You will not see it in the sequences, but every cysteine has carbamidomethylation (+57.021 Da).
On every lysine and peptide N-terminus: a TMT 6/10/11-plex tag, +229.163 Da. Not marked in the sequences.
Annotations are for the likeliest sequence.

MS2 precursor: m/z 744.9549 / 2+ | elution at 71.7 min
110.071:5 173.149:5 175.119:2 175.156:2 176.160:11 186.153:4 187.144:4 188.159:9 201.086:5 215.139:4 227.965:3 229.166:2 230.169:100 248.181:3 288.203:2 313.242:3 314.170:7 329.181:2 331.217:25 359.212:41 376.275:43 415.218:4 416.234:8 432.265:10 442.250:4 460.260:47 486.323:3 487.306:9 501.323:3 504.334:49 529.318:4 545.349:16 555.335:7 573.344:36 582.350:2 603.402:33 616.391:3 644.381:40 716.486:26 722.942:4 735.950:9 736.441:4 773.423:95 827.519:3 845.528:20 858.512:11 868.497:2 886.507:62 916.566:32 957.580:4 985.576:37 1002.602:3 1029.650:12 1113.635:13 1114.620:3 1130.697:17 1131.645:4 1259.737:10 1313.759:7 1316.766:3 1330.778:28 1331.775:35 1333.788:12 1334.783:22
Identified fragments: 376.28 y(1), 504.33 y(2), 603.40 y(3), 716.49 y(4), 845.53 y(5), 916.57 y(6), 1029.65 y(7), 1130.70 y(8), 359.21 b(1), 460.26 b(2), 573.34 b(3), 644.38 b(4), 773.42 b(5), 886.51 b(6), 985.58 b(7), 1113.64 b(8), 486.32 y(2)-H2O, 487.31 y(2)-NH3, 827.52 y(5)-H2O, 442.25 b(2)-H2O, 555.34 b(3)-H2O, 868.50 b(6)-H2O, 331.22 a(1), 432.27 a(2), 545.35 a(3), 616.39 a(4), 858.51 a(6), 957.58 a(7), 735.95 precursor-H2O^2+, 736.44 precursor-NH3^2+, 187.14 int. TI-CO, 201.09 int. AE, 215.14 int. TI, 314.17 int. IAE, 415.22 int. TIAE, 230.17 whole tag
Proposed sequence: ETIAELVQK - 99%
Modifications: only the fixed ones | Molecular formula: C61[13C]8H119N13[15N]2O20 | Monoisotopic mass: 1487.8965 Da | Precursor mass error: -0.8 ppm | Share of listed intensity explained: 80% | Bonds covered: 8 of 8 | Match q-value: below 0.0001 | Source protein: E1 ubiquitin-activating enzyme (Uba1, Q8T0L3) | Precursor neutral mass: 1487.895 Da

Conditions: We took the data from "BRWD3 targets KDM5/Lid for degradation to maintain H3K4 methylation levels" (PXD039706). Species sampled: Drosophila melanogaster. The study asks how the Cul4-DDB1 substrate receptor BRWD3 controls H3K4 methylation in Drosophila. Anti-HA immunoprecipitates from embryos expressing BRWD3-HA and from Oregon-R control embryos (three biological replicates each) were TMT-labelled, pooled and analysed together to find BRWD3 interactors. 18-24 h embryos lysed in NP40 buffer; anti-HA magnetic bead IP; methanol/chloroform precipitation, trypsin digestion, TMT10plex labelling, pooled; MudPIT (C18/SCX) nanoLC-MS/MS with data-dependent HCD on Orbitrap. Recorded for this sample: material: embryos; time: 18-24 h after egg laying; extract: anti-HA immunoprecipitation; mixed conditions: BRWD3-HA IP and Oregon-R control IP, 3 replicates each. The peptides result from digestion with trypsin. Run on Orbitrap Fusion, fragmented with HCD.